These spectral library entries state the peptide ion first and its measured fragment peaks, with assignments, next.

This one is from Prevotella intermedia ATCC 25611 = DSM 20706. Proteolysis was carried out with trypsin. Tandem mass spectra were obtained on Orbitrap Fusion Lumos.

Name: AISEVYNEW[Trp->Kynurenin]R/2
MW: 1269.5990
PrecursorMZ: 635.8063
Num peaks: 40
110.071 14
120.080 14
128.070 18
129.102 40
130.086 15
136.075 41 Imm-Y
147.113 25
157.133 100 a2
175.118 18 y1
185.128 54 b2
187.071 18
199.107 81
201.123 23
212.103 45
217.082 20
227.103 99
229.118 24
234.145 15
256.165 20
272.161 14 b3
300.156 33
311.172 33
365.193 14 y2
371.204 13
516.279 21
573.300 58
608.279 22 y4
626.828 16
627.329 18
672.369 37
771.343 62 y5
774.895 17
785.453 16
870.410 32 y6
872.485 42
900.434 17
971.549 16
1086.486 76 y8
1139.547 29
1238.615 18
Probability correct: 0.90

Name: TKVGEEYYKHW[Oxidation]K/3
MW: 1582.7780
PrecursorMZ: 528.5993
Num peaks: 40
110.071 14 Imm-H
120.080 19
129.102 100 y1-H2O
130.086 11 y1-NH3
136.075 20 Imm-Y
143.118 8
147.113 18 y1
175.119 16
187.071 10
230.150 13 b2
329.219 7 b3
331.177 20 y2-H2O
349.187 10 y2
356.193 12
370.222 8
471.276 12
472.267 12
486.246 18 y3
497.766 10
500.274 28
505.764 13
510.773 7
519.778 31
523.219 9
584.352 18
585.355 31
628.292 21 y9 2+
652.261 17
677.827 28 y10 2+
699.442 10
777.406 11 y5
799.333 10
812.451 7
826.498 8
827.500 16
854.464 9
889.384 9
940.466 9 y6
941.542 11
988.454 9
Probability correct: 0.90

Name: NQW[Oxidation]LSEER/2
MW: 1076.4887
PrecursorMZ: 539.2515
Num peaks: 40
86.097 10 Imm-L/I
87.056 18 a1
88.040 20
115.051 6
129.103 5
132.078 51
136.077 6
175.088 45
175.120 22 y1
198.089 4
209.057 10
226.084 25 b2-NH3
243.111 30 b2
288.173 5
304.164 32 y2
314.117 5
369.122 6
382.155 5
409.198 7 y6-H2O 2+
410.149 6
411.134 9
428.160 9 b3-NH3
433.208 16 y3
437.186 5
445.187 16 b3
473.229 19 y7-H2O 2+
502.230 4 y4-H2O
507.303 18
513.226 4
513.721 5
520.241 92 y4
521.738 12
522.235 14
615.315 4 y5-H2O
633.326 89 y5
643.311 4
817.392 5 y6-H2O
835.402 100 y6
946.436 11 y7-NH3
973.446 32
Probability correct: 0.90